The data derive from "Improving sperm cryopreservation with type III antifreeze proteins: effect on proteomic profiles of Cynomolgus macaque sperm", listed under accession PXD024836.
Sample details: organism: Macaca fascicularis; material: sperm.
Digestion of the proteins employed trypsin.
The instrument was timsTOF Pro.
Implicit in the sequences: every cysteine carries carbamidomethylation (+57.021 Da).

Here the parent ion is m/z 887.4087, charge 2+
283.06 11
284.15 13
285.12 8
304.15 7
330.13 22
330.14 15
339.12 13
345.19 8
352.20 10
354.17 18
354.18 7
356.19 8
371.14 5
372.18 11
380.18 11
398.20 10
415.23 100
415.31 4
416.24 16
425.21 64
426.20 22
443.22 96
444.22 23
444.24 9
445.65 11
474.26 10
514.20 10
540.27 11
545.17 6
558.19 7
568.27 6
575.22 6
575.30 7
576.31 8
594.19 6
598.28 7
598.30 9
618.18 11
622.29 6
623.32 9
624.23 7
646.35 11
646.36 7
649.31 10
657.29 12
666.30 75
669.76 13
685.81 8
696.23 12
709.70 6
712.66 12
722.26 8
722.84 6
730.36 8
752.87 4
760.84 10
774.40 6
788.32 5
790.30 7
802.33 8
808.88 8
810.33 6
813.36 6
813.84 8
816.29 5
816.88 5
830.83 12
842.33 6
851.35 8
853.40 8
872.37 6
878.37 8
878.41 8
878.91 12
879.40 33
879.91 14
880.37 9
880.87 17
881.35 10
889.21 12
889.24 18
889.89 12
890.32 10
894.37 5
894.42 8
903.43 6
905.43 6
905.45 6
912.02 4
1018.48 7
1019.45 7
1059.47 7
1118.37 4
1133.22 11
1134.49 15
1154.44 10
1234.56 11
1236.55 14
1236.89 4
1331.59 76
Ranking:
* ASGGGIPTDDEQATGLER | strong, 90%
Formula: C71H116N22O31
Monoisotopic mass: 1772.8177 Da
Mass error: -8.4 ppm
Explained intensity: 41%
Cleavages seen: 9 of 17
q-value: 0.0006
Observed mass: 1772.803 Da
Order not shown by the fragments: A1-G5, T8-D9, G15-R18
Annotation:
ion	m/z
a6	415.23
b6	443.22
y12	1331.59
y12^2	666.30
b6-18	425.21
b5	330.14
y12-18^2	657.29
parent-17^2	878.91
b7	540.27
y11	1234.56
y4	474.26
b8-18	623.32
parent-18^2	878.41
y5	575.30
y9	1018.48
y6	646.36
y7	774.40
y8	903.43
y13^2	722.84